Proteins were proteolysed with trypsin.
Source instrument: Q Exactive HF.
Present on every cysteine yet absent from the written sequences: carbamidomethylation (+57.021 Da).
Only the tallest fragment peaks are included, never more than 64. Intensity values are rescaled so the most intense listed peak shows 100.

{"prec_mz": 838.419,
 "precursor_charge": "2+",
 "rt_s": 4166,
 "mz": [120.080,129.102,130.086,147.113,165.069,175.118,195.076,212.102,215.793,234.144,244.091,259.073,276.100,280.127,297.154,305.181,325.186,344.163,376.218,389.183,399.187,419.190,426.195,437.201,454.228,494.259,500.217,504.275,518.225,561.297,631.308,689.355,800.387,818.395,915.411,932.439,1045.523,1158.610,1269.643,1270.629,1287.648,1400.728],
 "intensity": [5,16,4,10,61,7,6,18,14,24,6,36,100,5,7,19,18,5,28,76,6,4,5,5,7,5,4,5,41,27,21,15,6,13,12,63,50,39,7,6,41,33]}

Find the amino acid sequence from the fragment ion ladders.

Precursor record: m/z 838.419 | charge 2+ | neutral mass 1674.823 Da.

Series: y; read from: C-terminus; start: water plus a proton (19.018):
y1 147.113: +128.095 = K
y2 234.144: +87.031 = S
y3 305.181: +71.037 = A
y4 376.218: +71.037 = A
y5 504.275: +128.057 = Q
y6 561.297: +57.022 = G
y7 689.355: +128.058 = Q
y8 818.395: +129.040 = E
y9 932.439: +114.044 = N
y10 1045.523: +113.084 = L/I
y11 1158.610: +113.087 = L/I
y12 1287.648: +129.038 = E
y13 1400.728: +113.080 = L/I
The last y ion falls 275.10 short of MH+, which corresponds to perhaps M(+15.99) + Q (order unknown)

Beginning at a proton (1.007), read the b ions from the N-terminus:
b2 276.100: +275.093 = perhaps M(+15.99) + Q (order unknown)
b3 389.183: +113.083 = L/I
b4 518.225: +129.042 = E
b5 631.308: +113.083 = L/I

So far the sequence reads [gap 275.093]LELLNEQGQAASK, with masses in place of the unread parts. Read L as L or I.

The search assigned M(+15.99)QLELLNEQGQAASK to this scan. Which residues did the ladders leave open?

The gap of 275.093 is M(+15.99)Q, calculated 275.094.
Peptide mass: 1674.825 Da (calculated).

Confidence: confident, 99%
Explained peaks: y1-H2O (129.102), y1-NH3 (130.086), y1 (147.113), b2-CH4SO (212.102), y2 (234.144), int. NE (244.091), b2-NH3 (259.073), b2 (276.100), y3 (305.181), b3-CH4SO (325.186), y4 (376.218), b3 (389.183), b4-CH4SO (454.228), b4-H2O (500.217), y5 (504.275), b4 (518.225), y6 (561.297), b5 (631.308), y7 (689.355), y8-H2O (800.387), y8 (818.395), y9-NH3 (915.411), y9 (932.439), y10 (1045.523), y11 (1158.610), y12-H2O (1269.643), y12-NH3 (1270.629), y12 (1287.648), y13 (1400.728)